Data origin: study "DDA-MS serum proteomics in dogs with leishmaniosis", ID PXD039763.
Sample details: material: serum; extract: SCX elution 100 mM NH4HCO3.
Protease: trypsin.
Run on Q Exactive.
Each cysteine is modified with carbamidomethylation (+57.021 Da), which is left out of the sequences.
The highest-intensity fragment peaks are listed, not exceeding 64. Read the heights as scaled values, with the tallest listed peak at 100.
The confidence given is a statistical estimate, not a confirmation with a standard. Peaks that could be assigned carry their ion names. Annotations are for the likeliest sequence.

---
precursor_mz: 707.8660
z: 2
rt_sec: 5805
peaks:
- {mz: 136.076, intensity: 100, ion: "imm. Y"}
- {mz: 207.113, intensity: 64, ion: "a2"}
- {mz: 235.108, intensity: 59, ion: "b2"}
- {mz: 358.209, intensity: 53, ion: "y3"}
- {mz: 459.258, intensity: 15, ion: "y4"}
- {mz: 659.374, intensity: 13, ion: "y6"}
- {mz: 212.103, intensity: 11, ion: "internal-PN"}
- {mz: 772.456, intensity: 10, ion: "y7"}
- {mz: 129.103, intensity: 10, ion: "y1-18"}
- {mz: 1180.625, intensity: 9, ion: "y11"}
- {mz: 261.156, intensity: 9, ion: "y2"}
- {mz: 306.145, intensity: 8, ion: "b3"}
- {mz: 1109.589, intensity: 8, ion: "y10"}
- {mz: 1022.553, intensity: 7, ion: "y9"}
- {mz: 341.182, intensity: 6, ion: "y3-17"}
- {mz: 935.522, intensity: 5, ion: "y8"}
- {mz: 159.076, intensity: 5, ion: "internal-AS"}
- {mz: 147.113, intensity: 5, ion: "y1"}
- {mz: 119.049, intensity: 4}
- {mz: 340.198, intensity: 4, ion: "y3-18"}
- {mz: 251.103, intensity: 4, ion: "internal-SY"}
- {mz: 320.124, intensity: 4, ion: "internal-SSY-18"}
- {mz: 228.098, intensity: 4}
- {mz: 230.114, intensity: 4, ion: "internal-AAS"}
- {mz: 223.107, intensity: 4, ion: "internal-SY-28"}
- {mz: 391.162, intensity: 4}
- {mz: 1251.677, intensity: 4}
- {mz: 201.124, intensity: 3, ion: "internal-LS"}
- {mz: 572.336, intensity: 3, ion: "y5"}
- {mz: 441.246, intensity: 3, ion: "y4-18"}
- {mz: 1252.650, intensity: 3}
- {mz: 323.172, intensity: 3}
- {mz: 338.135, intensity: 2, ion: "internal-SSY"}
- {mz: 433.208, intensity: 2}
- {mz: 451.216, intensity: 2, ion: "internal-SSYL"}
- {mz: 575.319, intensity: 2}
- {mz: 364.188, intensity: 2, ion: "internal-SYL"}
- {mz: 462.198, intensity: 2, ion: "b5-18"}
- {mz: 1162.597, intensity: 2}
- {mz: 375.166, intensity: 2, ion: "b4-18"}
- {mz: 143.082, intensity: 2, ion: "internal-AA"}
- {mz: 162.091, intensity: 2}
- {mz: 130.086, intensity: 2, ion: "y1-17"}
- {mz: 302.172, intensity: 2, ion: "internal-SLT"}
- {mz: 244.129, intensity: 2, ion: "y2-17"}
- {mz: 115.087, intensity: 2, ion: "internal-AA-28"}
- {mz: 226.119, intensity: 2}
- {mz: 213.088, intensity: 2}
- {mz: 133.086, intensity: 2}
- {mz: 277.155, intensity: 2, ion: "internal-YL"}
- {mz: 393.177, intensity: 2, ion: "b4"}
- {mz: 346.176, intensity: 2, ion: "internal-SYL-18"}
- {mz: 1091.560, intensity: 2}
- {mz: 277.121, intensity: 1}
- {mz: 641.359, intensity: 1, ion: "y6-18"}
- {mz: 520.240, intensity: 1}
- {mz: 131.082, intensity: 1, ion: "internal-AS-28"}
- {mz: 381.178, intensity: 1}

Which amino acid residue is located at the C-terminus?
K = lysine.

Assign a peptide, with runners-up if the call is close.
YAASSYLSLTPNK
Match confidence: confident
Other possibilities: none

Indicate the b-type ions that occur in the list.
b2, b3 and b4.

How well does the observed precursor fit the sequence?
The expected m/z is 707.8643, making the error +2.4 ppm.

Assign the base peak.
m/z 136.076: imm. Y, the immonium ion of tyrosine.

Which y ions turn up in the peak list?
y1, y2, y3, y4, y5, y6, y7, y8, y9, y10 and y11.